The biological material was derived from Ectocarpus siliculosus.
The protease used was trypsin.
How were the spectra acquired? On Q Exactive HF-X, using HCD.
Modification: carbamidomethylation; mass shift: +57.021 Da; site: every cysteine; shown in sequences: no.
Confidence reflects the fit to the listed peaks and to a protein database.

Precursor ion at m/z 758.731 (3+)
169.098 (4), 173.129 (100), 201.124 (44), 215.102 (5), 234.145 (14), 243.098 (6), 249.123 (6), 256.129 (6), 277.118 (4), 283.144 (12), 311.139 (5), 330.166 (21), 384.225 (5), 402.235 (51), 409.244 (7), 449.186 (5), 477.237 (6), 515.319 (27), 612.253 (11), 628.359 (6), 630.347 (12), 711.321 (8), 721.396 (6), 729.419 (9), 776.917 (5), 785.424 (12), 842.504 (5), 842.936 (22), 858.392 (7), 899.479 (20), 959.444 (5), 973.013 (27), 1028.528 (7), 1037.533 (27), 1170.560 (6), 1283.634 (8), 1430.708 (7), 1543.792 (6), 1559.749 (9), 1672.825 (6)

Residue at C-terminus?
Lysine, K.

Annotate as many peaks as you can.
  234.145 y(2) +SK
  402.235 y(4) +PA
  515.319 y(5) +L
  630.347 y(6) +D
  729.419 y(7) +V
  842.504 y(8) +L
  628.359 y(11)++ +RQE
  721.396 y(12)++ +W
  785.424 y(13)++ +Q
  842.936 y(14)++ +D
  899.479 y(15)++ +L
  973.013 y(16)++ +F
  1037.533 y(17)++ +E
  201.124 b(2) +SL
  330.166 b(3) +E
  477.237 b(4) +F
  384.225 y(4)-H2O
  776.917 y(13)-NH3++
  1028.528 y(17)-H2O++
  173.129 a(2)
  169.098 int(PA)
  215.102 int(VD)
  249.123 int(EF-CO)
  256.129 int(PAS)
  277.118 int(EF)

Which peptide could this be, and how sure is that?
1) SLEFLDQWRQELVDLPASK (99%)

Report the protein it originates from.
Insulysin (Esi_0007_0230, D8LRX2), residues 668 to 686.

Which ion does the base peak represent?
m/z 173.129 is due to a(2), that is, the first 2 residues (SL), charge 1+, minus CO.

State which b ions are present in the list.
b2, b3 and b4.

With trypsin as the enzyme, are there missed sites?
Cleavage did not occur after R9; the total is 1.